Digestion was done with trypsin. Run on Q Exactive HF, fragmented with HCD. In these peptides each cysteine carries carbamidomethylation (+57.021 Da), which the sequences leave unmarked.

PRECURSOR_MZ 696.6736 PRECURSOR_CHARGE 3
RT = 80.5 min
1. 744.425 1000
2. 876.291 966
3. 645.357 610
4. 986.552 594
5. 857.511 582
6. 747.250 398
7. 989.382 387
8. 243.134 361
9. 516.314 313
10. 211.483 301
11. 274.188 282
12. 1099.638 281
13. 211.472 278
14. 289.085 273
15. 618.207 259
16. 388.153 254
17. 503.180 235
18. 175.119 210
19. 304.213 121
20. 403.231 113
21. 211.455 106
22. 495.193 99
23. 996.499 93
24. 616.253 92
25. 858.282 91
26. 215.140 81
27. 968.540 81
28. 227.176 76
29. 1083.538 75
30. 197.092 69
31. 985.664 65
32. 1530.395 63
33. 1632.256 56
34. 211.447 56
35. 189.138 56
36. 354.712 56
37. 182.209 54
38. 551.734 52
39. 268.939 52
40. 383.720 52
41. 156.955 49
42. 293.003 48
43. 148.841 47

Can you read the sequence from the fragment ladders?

The precursor ion at m/z 696.6736 carries charge 3+, so its neutral mass is 2086.999 Da.

y-ion ladder, read starting at the C-terminus, from H2O plus a proton (19.018):
y1 175.119: +156.101 = R
y2 274.188: +99.069 = V
y3 403.231: +129.043 = E
y4 516.314: +113.083 = L/I
y5 645.357: +129.043 = E
y6 744.425: +99.068 = V
y7 857.511: +113.086 = L/I
y8 986.552: +129.041 = E
y9 1099.638: +113.086 = L/I
From the last y ion to the intact peptide (MH+): 988.37 = a stretch that the mass alone does not identify

b ladder, read from the N-terminal end, beginning with a proton (1.007):
b2 289.085: +288.078 = a gap, perhaps C(+57.02) + Q
b3 388.153: +99.068 = V
b4 503.180: +115.027 = D
b5 618.207: +115.027 = D
b6 747.250: +129.043 = E
b7 876.291: +129.041 = E
b8 989.382: +113.091 = L/I

That gives [288.078 Da]VDDEELLELVELEVR; these steps do not settle the rest. Mass does not tell L from I, so L stands for either.

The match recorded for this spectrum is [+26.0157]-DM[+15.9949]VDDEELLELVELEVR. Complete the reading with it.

[+26.0157]-DM[+15.9949] accounts for the 288.078 gap (calc. 288.078).
Whole peptide: calculated 2086.998 Da, measured 2086.999.

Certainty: fairly high, 90%
Peak labels:
744.425: y6
876.291: b7
645.357: y5
986.552: y8
857.511: y7
747.250: b6
989.382: b8
243.134: int EL
516.314: y4
274.188: y2
1099.638: y9
289.085: b2
618.207: b5
388.153: b3
503.180: b4
175.119: y1
403.231: y3
858.282: b7-H2O
215.140: int EL-CO
968.540: y8-H2O
227.176: int LL